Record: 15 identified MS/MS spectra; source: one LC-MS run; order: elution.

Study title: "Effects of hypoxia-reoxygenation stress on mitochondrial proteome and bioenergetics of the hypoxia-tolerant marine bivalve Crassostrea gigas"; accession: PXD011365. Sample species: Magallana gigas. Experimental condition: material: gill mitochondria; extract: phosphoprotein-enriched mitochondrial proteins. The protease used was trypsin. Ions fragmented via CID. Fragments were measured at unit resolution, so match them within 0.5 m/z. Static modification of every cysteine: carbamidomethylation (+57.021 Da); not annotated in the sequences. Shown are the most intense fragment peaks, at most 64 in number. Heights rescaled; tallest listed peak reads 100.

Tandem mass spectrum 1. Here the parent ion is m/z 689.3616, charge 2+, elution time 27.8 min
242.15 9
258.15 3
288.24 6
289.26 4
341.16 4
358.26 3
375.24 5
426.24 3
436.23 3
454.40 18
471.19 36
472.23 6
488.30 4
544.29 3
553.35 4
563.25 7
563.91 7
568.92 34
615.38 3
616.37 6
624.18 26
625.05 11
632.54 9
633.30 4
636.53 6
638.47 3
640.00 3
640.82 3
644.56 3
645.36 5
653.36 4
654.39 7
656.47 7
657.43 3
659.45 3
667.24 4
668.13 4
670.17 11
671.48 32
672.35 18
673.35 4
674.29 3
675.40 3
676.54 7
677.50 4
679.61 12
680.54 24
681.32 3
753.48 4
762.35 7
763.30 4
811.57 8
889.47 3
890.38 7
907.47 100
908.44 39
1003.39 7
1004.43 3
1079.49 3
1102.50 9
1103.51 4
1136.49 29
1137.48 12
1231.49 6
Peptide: IQGGDPGHQIVEK
Confidence: 99%
Next best: none
Calculated monoisotopic mass: 1376.7048 Da; Precursor error: +2.8 ppm; Share of listed intensity explained: 59%; Residues the ladder does not order: I1-Q2, G4-D5, P6-G7
Annotation: 375.24 = y3; 488.30 = y4; 616.37 = y5; 753.48 = y6; 907.47 = y8; 454.40 = y8++; 1079.49 = y10; 1136.49 = y11; 568.92 = y11++; 242.15 = b2; 471.19 = b5; 762.35 = b8; 890.38 = b9; 1003.39 = b10; 1102.50 = b11; 1231.49 = b12; 258.15 = y2-H2O; 889.47 = y8-H2O; 680.54 = p-H2O++; 472.23 = b5 isotope; 763.30 = b8 isotope; 908.44 = y8 isotope; 1103.51 = b11 isotope; 1137.48 = y11 isotope

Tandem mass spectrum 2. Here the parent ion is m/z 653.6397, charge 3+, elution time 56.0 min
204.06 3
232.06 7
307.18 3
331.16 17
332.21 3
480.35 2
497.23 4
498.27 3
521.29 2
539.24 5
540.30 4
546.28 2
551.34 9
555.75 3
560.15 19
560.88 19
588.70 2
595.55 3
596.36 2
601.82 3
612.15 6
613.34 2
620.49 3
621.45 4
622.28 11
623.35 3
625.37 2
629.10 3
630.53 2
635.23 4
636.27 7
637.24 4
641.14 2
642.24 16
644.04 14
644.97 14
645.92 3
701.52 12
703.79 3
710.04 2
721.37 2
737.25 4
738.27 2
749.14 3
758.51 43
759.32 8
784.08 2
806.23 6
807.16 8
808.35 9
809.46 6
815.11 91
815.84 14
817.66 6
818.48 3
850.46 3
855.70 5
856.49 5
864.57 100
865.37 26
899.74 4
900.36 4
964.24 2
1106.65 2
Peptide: CAVLNAQTHNLDSVECK
Confidence: 99%
Next best: none
Calculated monoisotopic mass: 1957.8986 Da; Precursor error: -0.7 ppm; Share of listed intensity explained: 53%; Residues the ladder does not order: C1-A2, A6-Q7, H9-N10, S13-E15, C16-K17
Annotation: 307.18 = y2; 622.28 = y5; 737.25 = y6; 850.46 = y7; 551.34 = y9++; 601.82 = y10++; 701.52 = y12++; 758.51 = y13++; 815.11 = y14++; 864.57 = y15++; 232.06 = b2; 331.16 = b3; 204.06 = a2; 623.35 = y5 isotope; 738.27 = y6 isotope

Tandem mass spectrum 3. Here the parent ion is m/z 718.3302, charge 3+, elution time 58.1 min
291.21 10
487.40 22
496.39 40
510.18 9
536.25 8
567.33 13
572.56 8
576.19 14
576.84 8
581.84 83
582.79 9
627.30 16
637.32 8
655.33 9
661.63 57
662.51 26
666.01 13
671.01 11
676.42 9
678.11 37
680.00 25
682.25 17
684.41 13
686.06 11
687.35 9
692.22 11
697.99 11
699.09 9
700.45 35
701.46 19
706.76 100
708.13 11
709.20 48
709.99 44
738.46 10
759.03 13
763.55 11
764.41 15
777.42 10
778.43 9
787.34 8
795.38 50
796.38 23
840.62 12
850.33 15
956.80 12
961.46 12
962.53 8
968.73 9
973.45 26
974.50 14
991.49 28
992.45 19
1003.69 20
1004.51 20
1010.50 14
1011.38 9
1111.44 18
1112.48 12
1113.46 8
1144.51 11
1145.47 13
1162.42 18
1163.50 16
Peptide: NPSTNLCTNCPVGTYNNVK
Confidence: 90%
Next best: none
Calculated monoisotopic mass: 2151.9677 Da; Precursor error: +0.5 ppm; Share of listed intensity explained: 33%; Residues the ladder does not order: N1-L6, T8-N9, P11-V12, N16-K19
Annotation: 637.32 = y5; 738.46 = y6; 795.38 = y7; 991.49 = y9; 496.39 = y9++; 576.19 = y10++; 627.30 = b6; 787.34 = b7; 1162.42 = b10; 581.84 = b10++; 680.00 = b12++; 759.03 = b14++; 840.62 = b15++; 777.42 = y7-H2O; 572.56 = b10-H2O++; 796.38 = y7 isotope; 992.45 = y9 isotope; 1163.50 = b10 isotope

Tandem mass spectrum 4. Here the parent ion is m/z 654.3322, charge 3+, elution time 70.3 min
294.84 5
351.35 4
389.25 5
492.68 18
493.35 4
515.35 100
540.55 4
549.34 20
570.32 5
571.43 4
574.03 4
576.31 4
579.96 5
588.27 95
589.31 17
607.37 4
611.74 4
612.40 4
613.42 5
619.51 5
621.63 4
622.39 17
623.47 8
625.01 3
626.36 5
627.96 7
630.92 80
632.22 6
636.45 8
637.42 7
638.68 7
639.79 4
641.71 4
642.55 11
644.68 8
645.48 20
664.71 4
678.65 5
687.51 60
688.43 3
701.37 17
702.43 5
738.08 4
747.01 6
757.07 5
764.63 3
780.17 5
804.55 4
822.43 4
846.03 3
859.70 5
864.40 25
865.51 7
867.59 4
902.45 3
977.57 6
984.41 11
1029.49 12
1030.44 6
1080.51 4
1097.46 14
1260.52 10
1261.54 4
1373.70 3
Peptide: NLNQNSQNALYIPTNTR
Confidence: 90%
Next best: none
Calculated monoisotopic mass: 1959.9763 Da; Precursor error: -0.8 ppm; Share of listed intensity explained: 53%; Residues the ladder does not order: N1-L2, N3-A9, P13-R17
Annotation: 588.27 = y5; 701.37 = y6; 864.40 = y7; 977.57 = y8; 867.59 = y15++; 984.41 = b9; 492.68 = b9++; 1097.46 = b10; 549.34 = b10++; 1260.52 = b11; 630.92 = b11++; 1373.70 = b12; 687.51 = b12++; 570.32 = y5-H2O; 1080.51 = b10-NH3; 589.31 = y5 isotope; 702.43 = y6 isotope; 865.51 = y7 isotope; 1261.54 = b11 isotope

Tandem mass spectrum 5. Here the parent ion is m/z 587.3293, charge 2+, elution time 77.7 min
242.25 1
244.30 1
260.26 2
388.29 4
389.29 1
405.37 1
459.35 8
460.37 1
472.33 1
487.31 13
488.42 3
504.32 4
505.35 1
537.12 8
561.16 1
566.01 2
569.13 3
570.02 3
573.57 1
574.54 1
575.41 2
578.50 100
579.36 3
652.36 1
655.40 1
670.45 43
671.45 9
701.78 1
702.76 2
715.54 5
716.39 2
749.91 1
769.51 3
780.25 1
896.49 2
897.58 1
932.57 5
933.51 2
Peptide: QIYVPTPDIK
Confidence: 99%
Next best: none
Calculated monoisotopic mass: 1172.6441 Da; Precursor error: -0.1 ppm; Share of listed intensity explained: 77%; Residues the ladder does not order: Q1-I2, P5-D8, I9-K10
Annotation: 260.26 = y2; 670.45 = y6; 769.51 = y7; 932.57 = y8; 504.32 = b4; 388.29 = b3-NH3; 487.31 = b4-NH3; 578.50 = p-H2O++; 389.29 = b3-NH3 isotope; 488.42 = b4-NH3 isotope; 505.35 = b4 isotope; 671.45 = y6 isotope; 933.51 = y8 isotope

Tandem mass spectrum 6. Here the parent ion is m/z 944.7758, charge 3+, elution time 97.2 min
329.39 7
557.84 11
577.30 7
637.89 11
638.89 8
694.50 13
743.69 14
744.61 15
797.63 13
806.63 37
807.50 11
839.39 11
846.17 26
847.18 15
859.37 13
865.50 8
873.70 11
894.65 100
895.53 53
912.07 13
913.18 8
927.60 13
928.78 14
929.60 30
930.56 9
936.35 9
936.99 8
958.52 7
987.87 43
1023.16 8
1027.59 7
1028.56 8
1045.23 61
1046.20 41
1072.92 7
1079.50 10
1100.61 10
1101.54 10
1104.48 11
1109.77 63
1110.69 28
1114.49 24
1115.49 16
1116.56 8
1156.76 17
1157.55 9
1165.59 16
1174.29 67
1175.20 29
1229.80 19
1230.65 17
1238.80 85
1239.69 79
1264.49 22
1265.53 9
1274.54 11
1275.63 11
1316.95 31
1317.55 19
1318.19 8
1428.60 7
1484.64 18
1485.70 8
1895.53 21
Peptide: VTGVEEEDVSPGFVLCPSNSLCHTAK
Confidence: 99%
Next best: none
Calculated monoisotopic mass: 2831.3106 Da; Precursor error: -1.8 ppm; Share of listed intensity explained: 47%; Residues the ladder does not order: G3-V4, G12-F13, P17-K26
Annotation: 1114.49 = y10; 557.84 = y10++; 1274.54 = y11; 637.89 = y11++; 694.50 = y12++; 743.69 = y13++; 846.17 = y15++; 894.65 = y16++; 987.87 = y18++; 1045.23 = y19++; 1109.77 = y20++; 1174.29 = y21++; 1238.80 = y22++; 1316.95 = y24++; 912.07 = y25+++; 859.37 = b8; 958.52 = b9; 1229.80 = y22-H2O++; 1027.59 = b10-H2O; 329.39 = a4; 1115.49 = y10 isotope

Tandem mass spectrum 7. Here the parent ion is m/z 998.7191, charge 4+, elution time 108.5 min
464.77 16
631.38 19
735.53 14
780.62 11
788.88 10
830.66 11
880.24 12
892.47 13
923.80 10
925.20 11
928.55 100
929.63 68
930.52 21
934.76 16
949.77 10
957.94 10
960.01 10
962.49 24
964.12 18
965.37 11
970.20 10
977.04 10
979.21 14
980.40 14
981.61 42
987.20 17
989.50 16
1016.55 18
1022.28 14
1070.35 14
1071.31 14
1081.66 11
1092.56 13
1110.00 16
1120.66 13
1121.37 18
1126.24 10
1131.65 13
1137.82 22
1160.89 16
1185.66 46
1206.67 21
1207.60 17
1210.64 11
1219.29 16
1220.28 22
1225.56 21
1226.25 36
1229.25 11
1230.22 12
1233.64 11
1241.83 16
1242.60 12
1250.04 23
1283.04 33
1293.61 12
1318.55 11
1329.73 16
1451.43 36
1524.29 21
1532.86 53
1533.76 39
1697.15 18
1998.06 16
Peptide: LGGIIQPNDGNCHLSPDGMYTESSNQDYPSISQVAVK
Confidence: 90%
Next best: none
Calculated monoisotopic mass: 3990.8364 Da; Precursor error: +2.7 ppm; Share of listed intensity explained: 40%; Residues the ladder does not order: L1-Q6, P7-S15, P16-G18, M19-Y20, S24-N25, P29-I31, S32-K37
Annotation: 631.38 = y6; 928.55 = y9; 464.77 = y9++; 1206.67 = y11; 1137.82 = y31+++; 788.88 = b15++; 923.80 = b18++; 1070.35 = b20++; 1121.37 = b21++; 1185.66 = b22++; 1229.25 = b23++; 1329.73 = b25++; 1451.43 = b27++; 1532.86 = b28++; 1220.28 = b23-H2O++; 929.63 = y9 isotope; 1207.60 = y11 isotope

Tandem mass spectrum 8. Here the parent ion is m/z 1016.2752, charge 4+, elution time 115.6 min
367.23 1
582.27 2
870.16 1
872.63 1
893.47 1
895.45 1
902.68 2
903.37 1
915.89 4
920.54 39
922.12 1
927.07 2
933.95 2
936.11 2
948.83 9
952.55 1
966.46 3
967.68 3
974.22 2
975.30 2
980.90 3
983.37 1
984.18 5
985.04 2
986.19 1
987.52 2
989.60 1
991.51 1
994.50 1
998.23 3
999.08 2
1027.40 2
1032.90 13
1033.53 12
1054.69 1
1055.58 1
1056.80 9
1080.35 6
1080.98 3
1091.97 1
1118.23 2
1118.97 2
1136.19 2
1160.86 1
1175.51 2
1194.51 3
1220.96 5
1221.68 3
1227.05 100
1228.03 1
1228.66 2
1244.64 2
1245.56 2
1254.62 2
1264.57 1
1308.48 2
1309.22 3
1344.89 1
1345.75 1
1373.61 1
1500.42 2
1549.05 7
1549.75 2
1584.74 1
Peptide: GLTLPGGDIAAPPAAAPTGDHIEKPNNEISGIDLQDLQQK
Confidence: 90%
Next best: none
Calculated monoisotopic mass: 4061.0706 Da; Precursor error: +0.3 ppm; Share of listed intensity explained: 47%; Residues the ladder does not order: G1-L4, G6-I9, P13-K40
Annotation: 1500.42 = y28++; 1549.05 = y29++; 1032.90 = y29+++; 1056.80 = y30+++; 1080.35 = y31+++; 1194.51 = y35+++; 1227.05 = y36+++; 966.46 = b11

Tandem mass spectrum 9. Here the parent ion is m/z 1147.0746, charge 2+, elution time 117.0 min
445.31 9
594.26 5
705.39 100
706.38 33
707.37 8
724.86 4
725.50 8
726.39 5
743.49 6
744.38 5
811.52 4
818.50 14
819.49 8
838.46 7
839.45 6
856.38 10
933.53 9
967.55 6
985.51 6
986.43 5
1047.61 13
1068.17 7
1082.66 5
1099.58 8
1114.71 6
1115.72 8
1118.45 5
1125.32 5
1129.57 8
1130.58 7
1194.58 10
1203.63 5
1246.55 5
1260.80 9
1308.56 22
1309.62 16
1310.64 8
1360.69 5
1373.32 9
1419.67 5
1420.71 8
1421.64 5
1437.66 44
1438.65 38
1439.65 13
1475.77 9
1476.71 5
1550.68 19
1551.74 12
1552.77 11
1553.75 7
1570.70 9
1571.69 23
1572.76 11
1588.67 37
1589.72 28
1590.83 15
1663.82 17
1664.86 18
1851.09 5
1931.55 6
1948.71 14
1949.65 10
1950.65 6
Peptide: SAGVDSILIENM(ox)NDLPYVQAK
Confidence: 99%
Next best: none
Calculated monoisotopic mass: 2292.1308 Da; Precursor error: +1.7 ppm; Share of listed intensity explained: 75%; Residues the ladder does not order: S1-A2, G3-I7, P16-Y17, V18-K21
Annotation: 445.31 = y4; 705.39 = y6; 818.50 = y7; 933.53 = y8; 1047.61 = y9; 1194.58 = y10; 1308.56 = y11; 1437.66 = y12; 1550.68 = y13; 1663.82 = y14; 1068.17 = y19++; 743.49 = b8; 856.38 = b9; 985.51 = b10; 1099.58 = b11; 1246.55 = b12; 1360.69 = b13; 1475.77 = b14; 1588.67 = b15; 1419.67 = y12-H2O; 1420.71 = y12-NH3; 725.50 = b8-H2O; 838.46 = b9-H2O; 967.55 = b10-H2O; 1082.66 = b11-NH3; 1570.70 = b15-H2O; 1571.69 = b15-NH3; 706.38 = y6 isotope; 819.49 = y7 isotope; 1309.62 = y11 isotope; 1421.64 = y12-NH3 isotope; 1438.65 = y12 isotope; 1476.71 = b14 isotope; 1551.74 = y13 isotope; 1572.76 = b15-NH3 isotope; 1589.72 = b15 isotope; 1664.86 = y14 isotope

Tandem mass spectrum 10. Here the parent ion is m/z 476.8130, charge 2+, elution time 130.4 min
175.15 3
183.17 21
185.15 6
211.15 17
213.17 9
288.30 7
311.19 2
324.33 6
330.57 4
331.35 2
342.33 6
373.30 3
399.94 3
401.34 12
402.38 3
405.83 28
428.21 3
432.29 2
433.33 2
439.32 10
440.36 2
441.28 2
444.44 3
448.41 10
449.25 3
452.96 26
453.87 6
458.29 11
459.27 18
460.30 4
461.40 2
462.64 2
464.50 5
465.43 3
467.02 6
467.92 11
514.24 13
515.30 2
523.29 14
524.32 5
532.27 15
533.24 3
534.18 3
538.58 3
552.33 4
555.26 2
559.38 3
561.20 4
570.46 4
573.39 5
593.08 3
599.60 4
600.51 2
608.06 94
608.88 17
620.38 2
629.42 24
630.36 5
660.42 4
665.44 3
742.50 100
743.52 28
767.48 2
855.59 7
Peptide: PILDILLR
Confidence: 90%
Next best: none
Calculated monoisotopic mass: 951.6117 Da; Precursor error: -0.3 ppm; Share of listed intensity explained: 41%; Residues the ladder does not order: none
Annotation: 175.15 = y1; 288.30 = y2; 401.34 = y3; 629.42 = y5; 742.50 = y6; 855.59 = y7; 211.15 = b2; 324.33 = b3; 439.32 = b4; 552.33 = b5; 665.44 = b6; 183.17 = a2; 467.92 = p-H2O++; 402.38 = y3 isotope; 440.36 = b4 isotope; 630.36 = y5 isotope; 743.52 = y6 isotope

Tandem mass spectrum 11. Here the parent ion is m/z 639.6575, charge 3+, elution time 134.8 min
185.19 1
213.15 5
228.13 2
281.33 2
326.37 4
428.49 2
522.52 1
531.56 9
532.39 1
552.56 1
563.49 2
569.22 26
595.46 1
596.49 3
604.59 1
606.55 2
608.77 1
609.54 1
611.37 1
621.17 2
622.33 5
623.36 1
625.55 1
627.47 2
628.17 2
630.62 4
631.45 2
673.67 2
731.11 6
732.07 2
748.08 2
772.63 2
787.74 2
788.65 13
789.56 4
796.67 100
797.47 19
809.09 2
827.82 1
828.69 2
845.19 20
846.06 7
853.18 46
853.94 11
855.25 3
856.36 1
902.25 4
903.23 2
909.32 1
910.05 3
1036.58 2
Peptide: VLLPSTDSHFLDAMWGK
Confidence: 90%
Next best: none
Calculated monoisotopic mass: 1915.9502 Da; Precursor error: +0.2 ppm; Share of listed intensity explained: 56%; Residues the ladder does not order: V1-L2, P4-D7, S8-K17
Annotation: 596.49 = y10++; 796.67 = y14++; 531.56 = y14+++; 853.18 = y15++; 569.22 = y15+++; 213.15 = b2; 326.37 = b3

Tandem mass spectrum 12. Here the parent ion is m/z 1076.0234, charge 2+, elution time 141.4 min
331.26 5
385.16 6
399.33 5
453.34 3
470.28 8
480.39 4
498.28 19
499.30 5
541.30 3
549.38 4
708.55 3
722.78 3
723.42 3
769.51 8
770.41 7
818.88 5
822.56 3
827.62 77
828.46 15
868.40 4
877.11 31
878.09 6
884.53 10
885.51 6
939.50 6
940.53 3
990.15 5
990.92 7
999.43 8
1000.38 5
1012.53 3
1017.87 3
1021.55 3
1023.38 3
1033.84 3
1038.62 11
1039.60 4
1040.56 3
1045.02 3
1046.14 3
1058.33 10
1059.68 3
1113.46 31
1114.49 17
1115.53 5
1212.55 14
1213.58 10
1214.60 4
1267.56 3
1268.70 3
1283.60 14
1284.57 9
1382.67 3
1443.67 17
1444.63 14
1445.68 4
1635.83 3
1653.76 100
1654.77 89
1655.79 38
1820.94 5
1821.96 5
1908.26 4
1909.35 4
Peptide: GLLDVPICAVNDDGYFASPK
Confidence: 99%
Next best: none
Calculated monoisotopic mass: 2150.0354 Da; Precursor error: -1.5 ppm; Share of listed intensity explained: 80%; Residues the ladder does not order: G1-L2, L3-D4, P6-I7, G14-Y15, F16-A17, S18-K20
Annotation: 331.26 = y3; 549.38 = y5; 769.51 = y7; 884.53 = y8; 999.43 = y9; 1113.46 = y10; 1212.55 = y11; 1283.60 = y12; 1443.67 = y13; 1653.76 = y15; 827.62 = y15++; 877.11 = y16++; 990.92 = y18++; 399.33 = b4; 498.28 = b5; 708.55 = b7; 868.40 = b8; 939.50 = b9; 1038.62 = b10; 1267.56 = b12; 1382.67 = b13; 1820.94 = b17; 385.16 = y4-NH3; 1635.83 = y15-H2O; 480.39 = b5-H2O; 1021.55 = b10-NH3; 470.28 = a5; 499.30 = b5 isotope; 885.51 = y8 isotope; 940.53 = b9 isotope; 1000.38 = y9 isotope; 1039.60 = b10 isotope; 1114.49 = y10 isotope; 1213.58 = y11 isotope; 1268.70 = b12 isotope; 1284.57 = y12 isotope; 1444.63 = y13 isotope; 1654.77 = y15 isotope; 1821.96 = b17 isotope

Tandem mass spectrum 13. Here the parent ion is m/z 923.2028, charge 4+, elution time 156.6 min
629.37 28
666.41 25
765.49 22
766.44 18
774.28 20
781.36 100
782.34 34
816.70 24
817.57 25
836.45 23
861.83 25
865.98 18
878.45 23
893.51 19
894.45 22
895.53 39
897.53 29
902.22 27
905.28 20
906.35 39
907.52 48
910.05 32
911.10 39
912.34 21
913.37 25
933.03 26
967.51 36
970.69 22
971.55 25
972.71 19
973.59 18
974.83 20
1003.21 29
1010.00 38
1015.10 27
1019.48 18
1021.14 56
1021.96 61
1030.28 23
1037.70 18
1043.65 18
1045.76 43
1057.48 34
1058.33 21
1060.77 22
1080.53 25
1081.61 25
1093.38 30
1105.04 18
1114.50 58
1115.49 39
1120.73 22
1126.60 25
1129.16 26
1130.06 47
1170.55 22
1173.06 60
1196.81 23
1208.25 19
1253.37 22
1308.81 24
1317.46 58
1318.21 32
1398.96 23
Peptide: LTVVDTPGFGDSLNSQDCFKPIIQYIDSQFER
Confidence: 90%
Next best: none
Calculated monoisotopic mass: 3688.7719 Da; Precursor error: +2.8 ppm; Share of listed intensity explained: 25%; Residues the ladder does not order: L1-V4, D5-T6, P7-Q16, D17-I22, S28-R32
Annotation: 666.41 = y5; 781.36 = y6; 894.45 = y7; 1057.48 = y8; 1030.28 = y16++; 1093.38 = y28+++; 629.37 = b6; 816.70 = b16++; 1196.81 = b22++; 1253.37 = b23++; 1317.46 = b24++; 1398.96 = b25++; 765.49 = b8-H2O; 782.34 = y6 isotope; 1058.33 = y8 isotope

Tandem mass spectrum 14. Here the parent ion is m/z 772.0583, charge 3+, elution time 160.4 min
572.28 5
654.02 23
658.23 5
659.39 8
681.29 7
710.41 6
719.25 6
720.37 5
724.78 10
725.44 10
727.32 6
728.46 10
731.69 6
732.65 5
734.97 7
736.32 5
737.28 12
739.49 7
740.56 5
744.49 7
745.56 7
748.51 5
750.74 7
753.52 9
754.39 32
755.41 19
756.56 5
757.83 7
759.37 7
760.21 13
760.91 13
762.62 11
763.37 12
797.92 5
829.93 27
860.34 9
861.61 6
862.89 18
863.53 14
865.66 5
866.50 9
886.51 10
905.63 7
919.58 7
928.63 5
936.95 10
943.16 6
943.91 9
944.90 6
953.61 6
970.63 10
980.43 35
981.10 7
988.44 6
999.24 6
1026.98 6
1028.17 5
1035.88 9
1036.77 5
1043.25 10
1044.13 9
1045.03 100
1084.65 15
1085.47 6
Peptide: DLFTLFESPLYQEDWLGLK
Confidence: 90%
Next best: none
Calculated monoisotopic mass: 2313.1569 Da; Precursor error: -1.7 ppm; Share of listed intensity explained: 14%; Residues the ladder does not order: D1-T4, P9-Y11, E13-L18
Annotation: 860.34 = y7; 988.44 = y8; 681.29 = y11++; 724.78 = y12++; 862.89 = y14++; 919.58 = y15++; 737.28 = b6; 866.50 = b7; 1084.65 = b18++; 572.28 = b5-H2O

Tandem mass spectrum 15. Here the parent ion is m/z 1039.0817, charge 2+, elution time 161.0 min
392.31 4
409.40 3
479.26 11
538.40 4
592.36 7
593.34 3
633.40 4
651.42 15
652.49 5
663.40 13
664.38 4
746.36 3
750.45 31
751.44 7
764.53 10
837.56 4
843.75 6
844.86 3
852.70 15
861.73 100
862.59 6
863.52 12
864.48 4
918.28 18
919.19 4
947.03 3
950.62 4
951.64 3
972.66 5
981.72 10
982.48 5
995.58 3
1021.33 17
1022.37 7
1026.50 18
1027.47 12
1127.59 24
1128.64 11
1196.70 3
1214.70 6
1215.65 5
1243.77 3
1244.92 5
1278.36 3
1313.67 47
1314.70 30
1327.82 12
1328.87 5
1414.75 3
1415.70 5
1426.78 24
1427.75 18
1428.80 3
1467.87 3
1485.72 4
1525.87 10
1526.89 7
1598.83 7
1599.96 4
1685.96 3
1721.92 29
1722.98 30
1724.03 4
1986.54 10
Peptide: ELIPVVIWTYLSALSTSGK
Confidence: 99%
Next best: none
Calculated monoisotopic mass: 2076.1507 Da; Precursor error: -0.9 ppm; Share of listed intensity explained: 84%; Residues the ladder does not order: E1-L2, P4-V5, T16-K19
Annotation: 392.31 = y4; 479.26 = y5; 592.36 = y6; 663.40 = y7; 750.45 = y8; 863.52 = y9; 1026.50 = y10; 1127.59 = y11; 1313.67 = y12; 1426.78 = y13; 1525.87 = y14; 1721.92 = y16; 861.73 = y16++; 918.28 = y17++; 651.42 = b6; 764.53 = b7; 950.62 = b8; 1214.70 = b10; 1327.82 = b11; 1414.75 = b12; 1485.72 = b13; 1598.83 = b14; 1685.96 = b15; 852.70 = y16-H2O++; 633.40 = b6-H2O; 746.36 = b7-H2O; 1196.70 = b10-H2O; 1467.87 = b13-H2O; 593.34 = y6 isotope; 652.49 = b6 isotope; 664.38 = y7 isotope; 751.44 = y8 isotope; 864.48 = y9 isotope; 951.64 = b8 isotope; 1027.47 = y10 isotope; 1128.64 = y11 isotope; 1215.65 = b10 isotope; 1314.70 = y12 isotope; 1328.87 = b11 isotope; 1427.75 = y13 isotope; 1526.89 = y14 isotope; 1599.96 = b14 isotope; 1722.98 = y16 isotope